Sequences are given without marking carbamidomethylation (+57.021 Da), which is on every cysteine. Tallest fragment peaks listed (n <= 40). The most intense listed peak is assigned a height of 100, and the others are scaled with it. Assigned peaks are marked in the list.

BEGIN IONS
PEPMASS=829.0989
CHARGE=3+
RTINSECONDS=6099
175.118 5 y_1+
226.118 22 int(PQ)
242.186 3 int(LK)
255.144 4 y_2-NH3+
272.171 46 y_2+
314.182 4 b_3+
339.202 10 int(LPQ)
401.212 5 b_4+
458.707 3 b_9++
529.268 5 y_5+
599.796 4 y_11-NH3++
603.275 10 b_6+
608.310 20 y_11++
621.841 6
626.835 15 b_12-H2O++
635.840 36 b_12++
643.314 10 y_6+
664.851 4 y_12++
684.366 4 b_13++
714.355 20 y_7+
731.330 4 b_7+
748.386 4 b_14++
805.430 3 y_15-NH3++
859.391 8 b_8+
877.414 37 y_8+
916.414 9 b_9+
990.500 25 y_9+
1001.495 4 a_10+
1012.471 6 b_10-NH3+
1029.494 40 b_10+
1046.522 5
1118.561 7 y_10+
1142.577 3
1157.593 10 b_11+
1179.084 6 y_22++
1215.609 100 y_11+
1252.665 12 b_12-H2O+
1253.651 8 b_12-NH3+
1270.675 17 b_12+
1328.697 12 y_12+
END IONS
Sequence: KGQSSDQQGLKLPQIYANGAEPR (99%)
Mods: none | Molecular formula: C106H173N33O36 | Order taken from the database: G2-Q3, S5-D6, G19-E21

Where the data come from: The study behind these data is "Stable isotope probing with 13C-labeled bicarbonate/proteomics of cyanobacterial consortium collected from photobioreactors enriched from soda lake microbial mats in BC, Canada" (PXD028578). Organism(s): Phormidium sp. OSCR. Recorded for this sample: material: cell pellet; treatment: 13C-bicarbonate (2% 13C); setting: stirred photobioreactor, 16:8 h light:dark. Protein cleavage by trypsin. MS/MS on Q Exactive, fragmentation by HCD.